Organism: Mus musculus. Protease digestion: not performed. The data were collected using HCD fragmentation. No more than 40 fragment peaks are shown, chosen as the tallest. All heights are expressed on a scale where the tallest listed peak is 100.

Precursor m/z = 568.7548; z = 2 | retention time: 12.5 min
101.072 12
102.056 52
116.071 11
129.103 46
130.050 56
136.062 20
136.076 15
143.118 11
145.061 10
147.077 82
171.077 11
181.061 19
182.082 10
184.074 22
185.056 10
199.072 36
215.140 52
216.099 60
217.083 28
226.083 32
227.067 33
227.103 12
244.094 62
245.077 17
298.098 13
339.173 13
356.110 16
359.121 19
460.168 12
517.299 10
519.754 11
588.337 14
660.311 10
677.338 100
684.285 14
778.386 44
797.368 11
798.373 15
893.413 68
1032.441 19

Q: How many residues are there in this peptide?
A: 9 residues in total.

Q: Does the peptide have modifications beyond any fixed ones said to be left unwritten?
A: No modification to report.

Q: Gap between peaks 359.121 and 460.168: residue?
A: The step is 101.047; threonine (T) has residue mass 101.048 and matches it.

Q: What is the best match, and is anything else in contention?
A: NEDTPNRQY, probability 0.99

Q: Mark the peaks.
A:
y5 677.338
y7 893.413
b2 244.094
a2 216.099
Imm-E 102.056
y6 778.386
int(DT-H2O) 199.072
b2-NH3 227.067
b2-H2O 226.083
int(DT) 217.083
b3 359.121
int(ED) 245.077
Imm-Y 136.076
y5++ 339.173
Imm-Q 101.072
b4 460.168
y5-NH3 660.311
y1 182.082

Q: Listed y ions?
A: y1, y5, y6 and y7.